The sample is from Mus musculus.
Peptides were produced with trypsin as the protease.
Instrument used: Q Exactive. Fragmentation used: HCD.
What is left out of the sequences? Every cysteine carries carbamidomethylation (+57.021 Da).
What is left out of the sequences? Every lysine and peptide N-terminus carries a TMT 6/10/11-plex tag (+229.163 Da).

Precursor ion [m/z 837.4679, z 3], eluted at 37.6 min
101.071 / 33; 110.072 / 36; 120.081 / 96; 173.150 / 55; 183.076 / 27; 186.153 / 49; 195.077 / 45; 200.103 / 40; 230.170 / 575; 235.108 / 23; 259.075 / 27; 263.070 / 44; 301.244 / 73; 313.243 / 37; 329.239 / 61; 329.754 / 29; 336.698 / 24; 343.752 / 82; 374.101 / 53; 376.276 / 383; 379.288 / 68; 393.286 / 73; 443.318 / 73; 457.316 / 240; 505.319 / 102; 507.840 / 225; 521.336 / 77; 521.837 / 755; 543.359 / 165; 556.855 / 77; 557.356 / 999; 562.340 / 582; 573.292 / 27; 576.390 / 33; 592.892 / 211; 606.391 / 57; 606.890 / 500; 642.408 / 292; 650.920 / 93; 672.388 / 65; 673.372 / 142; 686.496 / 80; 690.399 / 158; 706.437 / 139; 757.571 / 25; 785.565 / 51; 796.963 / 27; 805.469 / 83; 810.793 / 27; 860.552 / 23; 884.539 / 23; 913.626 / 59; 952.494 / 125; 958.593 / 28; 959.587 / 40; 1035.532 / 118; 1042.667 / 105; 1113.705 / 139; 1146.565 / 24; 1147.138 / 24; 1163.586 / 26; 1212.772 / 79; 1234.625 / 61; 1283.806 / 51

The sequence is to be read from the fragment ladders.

At charge 3+, a precursor m/z of 837.4679 gives a neutral mass of 2509.382 Da.

y-ion ladder, read starting at the C-terminus, from H2O plus a proton (19.018):
y1 376.276: +357.258 = K(+229.16)
y2 505.319: +129.043 = E
y3 562.340: +57.021 = G
y4 690.399: +128.059 = Q
y6 952.494: +262.095 = a gap that may be D + F, or M + M (this step gives no order)
The whole peptide (MH+) lies 1557.90 above the last y ion, matching an open gap

b series (read from the N-terminus; start 1.007, a proton):
b1 329.239: +328.232 = V with the terminal +229.16
b2 686.496: +357.257 = K(+229.16)
b3 785.565: +99.069 = V
b4 913.626: +128.061 = Q
b5 1042.667: +129.041 = E
b6 1113.705: +71.038 = A
b7 1212.772: +99.067 = V
b8 1283.806: +71.034 = A

Joining the ladders at b 1283.806 and y 952.494: 275.10 = a gap that may be M(+15.99) + Q (this step gives no order)

These singly charged ions give only part of the sequence: VKVQEAVA[275.10 Da][262.095 Da]QGEK.

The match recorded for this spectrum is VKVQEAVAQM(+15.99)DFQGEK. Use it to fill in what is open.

275.10 Da is QM(+15.99), whose residues add up to 275.094.
262.095 Da is DF, whose residues add up to 262.095.
Calculated mass 2509.382 Da; observed 2509.382 Da.

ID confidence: very high, 99%
Fragment assignments: Q immonium 101.071, F immonium 120.081, int(AQ) 200.103, cleaved tag 230.170, int(M(+15.99)D) 263.070, a1 301.244, b1 329.239, y4-H2O 2+ 336.698, b2 2+ 343.752, y1 376.276, b3 2+ 393.286, b4 2+ 457.316, y2 505.319, b5 2+ 521.837, b6 2+ 557.356, y3 562.340, b7 2+ 606.890, b8 2+ 642.408, y4-H2O 672.388, y4-NH3 673.372, b2 686.496, y4 690.399, b9 2+ 706.437, a3 757.571, b3 785.565, b4 913.626, y6 952.494, y7-CH4SO 1035.532, b5 1042.667, b6 1113.705, y8-CH4SO 1163.586, b7 1212.772, y9-CH4SO 1234.625, b8 1283.806